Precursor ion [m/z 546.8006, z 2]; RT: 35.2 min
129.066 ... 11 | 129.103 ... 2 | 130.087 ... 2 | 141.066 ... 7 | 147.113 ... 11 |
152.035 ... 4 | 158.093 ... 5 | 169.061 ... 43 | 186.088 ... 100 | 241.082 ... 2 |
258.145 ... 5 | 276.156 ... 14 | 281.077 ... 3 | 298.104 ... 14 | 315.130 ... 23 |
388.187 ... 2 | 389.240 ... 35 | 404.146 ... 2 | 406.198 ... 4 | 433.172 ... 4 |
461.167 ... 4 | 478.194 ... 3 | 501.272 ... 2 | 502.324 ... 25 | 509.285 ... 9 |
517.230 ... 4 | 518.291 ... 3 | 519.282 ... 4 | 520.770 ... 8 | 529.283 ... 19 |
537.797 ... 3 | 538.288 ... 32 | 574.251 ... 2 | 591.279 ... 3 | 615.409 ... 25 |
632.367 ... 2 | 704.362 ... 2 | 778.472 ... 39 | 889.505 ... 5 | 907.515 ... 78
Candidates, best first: {"GQEYLILEK": "secure"}
Modifications: none; Error: +0.3 ppm
Fragment ions: 129.10 y1-H2O, 130.09 y1-NH3, 147.11 y1, 158.09 a2, 169.06 b2-NH3, 186.09 b2, 258.15 y2-H2O, 276.16 y2, 298.10 b3-NH3, 315.13 b3, 388.19 EYL-H2O internal, 389.24 y3, 406.20 EYL internal, 461.17 b4-NH3, 478.19 b4, 502.32 y4, 509.29 y8-H2O^2, 518.29 y8^2, 519.28 EYLI internal, 537.80 precursor-H2O^2, 538.29 precursor-NH3^2, 574.25 b5-NH3, 591.28 b5, 615.41 y5, 704.36 b6, 778.47 y6, 889.51 y7-H2O, 907.52 y7

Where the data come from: The sample: run type: standard. Peptides were fragmented with HCD. These are synthetic peptides, not a digest.